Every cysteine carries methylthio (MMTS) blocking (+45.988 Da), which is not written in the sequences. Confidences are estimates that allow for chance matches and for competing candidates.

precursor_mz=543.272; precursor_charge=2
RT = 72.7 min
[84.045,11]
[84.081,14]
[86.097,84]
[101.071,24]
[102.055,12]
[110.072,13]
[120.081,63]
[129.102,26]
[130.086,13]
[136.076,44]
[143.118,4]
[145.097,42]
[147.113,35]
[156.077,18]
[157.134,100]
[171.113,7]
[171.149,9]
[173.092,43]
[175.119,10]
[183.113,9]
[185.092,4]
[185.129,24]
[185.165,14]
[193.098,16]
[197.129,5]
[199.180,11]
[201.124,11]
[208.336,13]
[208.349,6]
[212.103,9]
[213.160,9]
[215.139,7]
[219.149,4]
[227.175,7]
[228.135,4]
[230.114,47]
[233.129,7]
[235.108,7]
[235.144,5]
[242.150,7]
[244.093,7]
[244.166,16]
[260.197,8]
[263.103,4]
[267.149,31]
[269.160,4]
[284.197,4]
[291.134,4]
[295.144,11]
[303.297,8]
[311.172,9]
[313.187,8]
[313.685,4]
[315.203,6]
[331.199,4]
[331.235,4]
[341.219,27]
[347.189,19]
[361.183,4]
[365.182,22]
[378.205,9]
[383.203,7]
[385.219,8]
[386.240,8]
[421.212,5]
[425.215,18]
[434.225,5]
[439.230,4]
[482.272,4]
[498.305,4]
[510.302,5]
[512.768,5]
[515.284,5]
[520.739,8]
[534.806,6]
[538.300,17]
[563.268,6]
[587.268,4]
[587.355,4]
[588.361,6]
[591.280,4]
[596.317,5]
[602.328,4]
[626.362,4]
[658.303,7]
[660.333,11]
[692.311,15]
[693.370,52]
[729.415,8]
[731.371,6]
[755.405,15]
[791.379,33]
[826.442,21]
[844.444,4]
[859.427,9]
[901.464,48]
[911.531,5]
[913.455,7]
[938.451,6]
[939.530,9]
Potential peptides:
#1 TAGYPNVNIH | 0.99
PTMs: none
Formula: C48H72N14O15
Matched intensity: 31%
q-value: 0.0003
Source protein: Spectrin beta chain, non-erythrocytic 1 (Sptbn1, Q62261)
Specificity: one end was not made by the enzyme
Stretches of unproven order: T1-A2
Annotation:
mz,ion
156.077,y1
269.160,y2
383.203,y3
482.272,y4
596.317,y5
693.370,y6
347.189,y6 2+
913.455,y8
173.092,b2
230.114,b3
212.103,b3-H2O
145.097,a2
311.172,internal PNV
425.215,internal PNVN
538.300,internal PNVNI
86.097,Imm-L/I
110.072,Imm-H
136.076,Imm-Y

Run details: The specimen is from Mus musculus. Sample conditions: strain: TSGFP trophoblast stem cell line; material: trophoblast stem cells; genotype: Tbl1x-3xFlag overexpression; treatment: PD0325901; dose: 3 µM; extract: anti-FLAG co-immunoprecipitation of nuclear extract, on-bead digest; method: Q Exactive HF. The proteins underwent trypsin digestion. The technique used to fragment the peptides was HCD.